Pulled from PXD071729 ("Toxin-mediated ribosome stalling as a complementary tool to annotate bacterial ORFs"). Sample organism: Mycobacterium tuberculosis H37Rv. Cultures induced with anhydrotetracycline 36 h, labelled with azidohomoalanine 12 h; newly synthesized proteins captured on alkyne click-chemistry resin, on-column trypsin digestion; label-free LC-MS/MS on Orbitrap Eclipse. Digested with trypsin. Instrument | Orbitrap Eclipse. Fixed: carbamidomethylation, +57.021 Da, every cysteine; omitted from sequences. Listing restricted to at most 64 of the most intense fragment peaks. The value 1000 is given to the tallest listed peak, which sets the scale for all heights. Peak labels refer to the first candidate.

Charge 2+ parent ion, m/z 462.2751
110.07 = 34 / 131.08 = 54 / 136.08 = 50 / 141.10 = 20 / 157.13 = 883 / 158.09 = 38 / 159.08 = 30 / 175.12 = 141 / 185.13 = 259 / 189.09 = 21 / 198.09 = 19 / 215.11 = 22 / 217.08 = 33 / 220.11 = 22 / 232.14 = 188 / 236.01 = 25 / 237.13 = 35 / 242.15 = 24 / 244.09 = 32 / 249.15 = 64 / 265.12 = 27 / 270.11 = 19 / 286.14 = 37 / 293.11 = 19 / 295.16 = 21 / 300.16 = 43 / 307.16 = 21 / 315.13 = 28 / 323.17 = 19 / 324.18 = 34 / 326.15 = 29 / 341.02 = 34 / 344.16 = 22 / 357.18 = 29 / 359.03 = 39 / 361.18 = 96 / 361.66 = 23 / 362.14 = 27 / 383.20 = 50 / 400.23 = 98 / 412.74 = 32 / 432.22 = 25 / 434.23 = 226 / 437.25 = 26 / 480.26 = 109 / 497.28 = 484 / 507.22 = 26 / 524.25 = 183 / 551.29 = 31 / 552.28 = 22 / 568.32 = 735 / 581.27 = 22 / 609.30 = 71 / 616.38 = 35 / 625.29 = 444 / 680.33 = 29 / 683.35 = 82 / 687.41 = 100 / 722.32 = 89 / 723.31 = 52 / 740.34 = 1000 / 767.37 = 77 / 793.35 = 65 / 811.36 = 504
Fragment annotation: 175.12 [y1+], 687.41 [y7+], 158.09 [y1-NH3+], 616.38 [y6+], 110.07 [Imm-H], 412.74 [y8++], 551.29 [b6+]
Sequences that fit: {"VHAGSVVVR": "90%"}
Calculated mass: 922.5348 Da
Precursor mass error: +0.9 ppm
Source protein: Manganese-exporting P-type ATPase (ctpC, P9WPT5)
Protein's organism: Mycobacterium tuberculosis
Precursor neutral mass: 922.536 Da
Likely co-fragmented peptide: LADTYEGR/2 at m/z 462.72, with 185.13 [b2+], 232.14 [y2+], 300.16 [b3+], 361.18 [y3+], 524.25 [y4+], 625.29 [y5+], 811.36 [y7+]